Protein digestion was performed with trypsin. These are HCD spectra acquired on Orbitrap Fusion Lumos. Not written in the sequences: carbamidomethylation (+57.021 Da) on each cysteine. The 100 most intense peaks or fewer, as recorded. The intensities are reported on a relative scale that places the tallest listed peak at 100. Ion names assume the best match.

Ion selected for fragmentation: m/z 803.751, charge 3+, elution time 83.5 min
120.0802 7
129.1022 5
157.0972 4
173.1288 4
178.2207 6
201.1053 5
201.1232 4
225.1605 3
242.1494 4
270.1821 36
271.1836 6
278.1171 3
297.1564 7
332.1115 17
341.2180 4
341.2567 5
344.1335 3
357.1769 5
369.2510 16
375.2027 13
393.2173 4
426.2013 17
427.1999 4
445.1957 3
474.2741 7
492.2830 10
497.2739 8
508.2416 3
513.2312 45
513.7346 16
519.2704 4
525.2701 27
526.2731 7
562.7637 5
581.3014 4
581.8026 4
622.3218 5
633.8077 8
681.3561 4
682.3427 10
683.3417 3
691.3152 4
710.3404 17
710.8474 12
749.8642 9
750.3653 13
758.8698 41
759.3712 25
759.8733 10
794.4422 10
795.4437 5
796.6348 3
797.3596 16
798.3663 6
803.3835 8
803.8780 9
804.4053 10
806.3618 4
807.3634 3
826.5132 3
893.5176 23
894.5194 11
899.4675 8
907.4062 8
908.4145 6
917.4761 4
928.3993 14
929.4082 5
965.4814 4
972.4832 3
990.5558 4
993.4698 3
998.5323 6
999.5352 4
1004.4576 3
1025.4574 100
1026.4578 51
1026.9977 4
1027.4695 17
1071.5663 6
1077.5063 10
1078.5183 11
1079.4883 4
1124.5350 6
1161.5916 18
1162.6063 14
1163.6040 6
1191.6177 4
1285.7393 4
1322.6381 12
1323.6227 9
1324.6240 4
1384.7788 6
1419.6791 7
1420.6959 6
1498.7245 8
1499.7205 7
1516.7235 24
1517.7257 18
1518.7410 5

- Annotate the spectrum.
  * 519.2704 = y4
* 682.3427 = y5 +Y
* 797.3596 = y6 +D
* 928.3993 = y7 +M
* 1025.4574 = y8 +P
* 513.2312 = y8(2+)
* 1124.5350 = y9 +V
* 562.7637 = y9(2+)
* 1322.6381 = y11 +PT
* 1419.6791 = y12 +P
* 710.3404 = y12(2+)
* 1516.7235 = y13 +P
* 758.8698 = y13(2+)
* 972.4832 = y17(2+)
* 157.0972 = b2 +GV
* 270.1821 = b3 +I
* 369.2510 = b4 +V
* 794.4422 = b8
* 893.5176 = b9 +V
* 990.5558 = b10 +P
* 1285.7393 = b13 +PPT
* 1384.7788 = b14 +V
* 1498.7245 = y13-H2O
* 749.8642 = y13-H2O(2+)
* 750.3653 = y13-NH3(2+)
* 129.1022 = a2
* 341.2567 = a4
* 173.1288 = int TV-CO
* 201.1232 = int TV
* 297.1564 = int PAQ
* 357.1769 = int QEV
* 393.2173 = int PPPT
* 426.2013 = int PAQE
* 492.2830 = int PPPTV
* 525.2701 = int PAQEV
* 526.2731 = int PTVPM
* 622.3218 = int PAQEVP
* 271.1836 = b3 iso1
* 513.7346 = y8(2+) iso1
* 683.3417 = y5 iso1
* 710.8474 = y12(2+) iso1
* 759.3712 = y13(2+) iso1
* 759.8733 = y13(2+) iso2
* 795.4437 = b8 iso1
* 798.3663 = y6 iso1
* 894.5194 = b9 iso1
* 929.4082 = y7 iso1
* 1026.4578 = y8 iso1
* 1027.4695 = y8 iso2
* 1499.7205 = y13-H2O iso1
* 1517.7257 = y13 iso1
* 1518.7410 = y13 iso2

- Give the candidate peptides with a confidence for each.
  GVIVPAQEVPPPTVPMDYSWAR (firm, 99%)

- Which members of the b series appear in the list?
  b2, b3, b4, b8, b9, b10, b13 and b14.

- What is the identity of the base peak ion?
  m/z 1025.4574 is identified as y8, representing the last 8 residues (PMDYSWAR), charge 1+.